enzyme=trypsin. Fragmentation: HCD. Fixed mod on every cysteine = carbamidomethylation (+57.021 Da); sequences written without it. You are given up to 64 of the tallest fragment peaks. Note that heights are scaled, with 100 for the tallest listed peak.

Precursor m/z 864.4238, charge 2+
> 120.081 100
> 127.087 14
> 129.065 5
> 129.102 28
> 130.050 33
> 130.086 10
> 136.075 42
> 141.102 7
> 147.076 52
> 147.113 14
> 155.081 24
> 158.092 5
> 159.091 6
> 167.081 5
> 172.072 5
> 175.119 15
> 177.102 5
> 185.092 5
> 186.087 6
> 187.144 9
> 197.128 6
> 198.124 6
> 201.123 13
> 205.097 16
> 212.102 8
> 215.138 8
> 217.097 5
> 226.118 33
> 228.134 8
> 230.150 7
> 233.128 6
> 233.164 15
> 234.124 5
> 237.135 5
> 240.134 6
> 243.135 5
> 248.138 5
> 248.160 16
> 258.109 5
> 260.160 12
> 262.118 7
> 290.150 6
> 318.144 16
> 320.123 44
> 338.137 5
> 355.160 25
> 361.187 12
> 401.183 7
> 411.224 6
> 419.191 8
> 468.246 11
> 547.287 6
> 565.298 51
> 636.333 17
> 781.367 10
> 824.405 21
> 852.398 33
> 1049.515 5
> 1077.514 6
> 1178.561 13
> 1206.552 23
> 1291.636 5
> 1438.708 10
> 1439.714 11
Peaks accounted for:
147.11	y1 +K
248.16	y2 +T
411.22	y3 +Y
468.25	y4 +G
565.30	y5 +P
636.33	y6 +A
205.10	b2 +FG
320.12	b3 +D
129.10	y1-H2O
130.09	y1-NH3
230.15	y2-H2O
547.29	y5-H2O
177.10	a2
186.09	GGA internal
226.12	APG internal
318.14	PGY internal
361.19	NFV internal
419.19	PGYT internal
120.08	immonium F
136.08	immonium Y
Assignment: FGDLNGGANFVAPGYTK [secure, 99%]
Precursor error: +0.9 ppm
Share of listed intensity explained: 48%
Bond coverage: 8 of 16
Precursor neutral mass: 1726.833 Da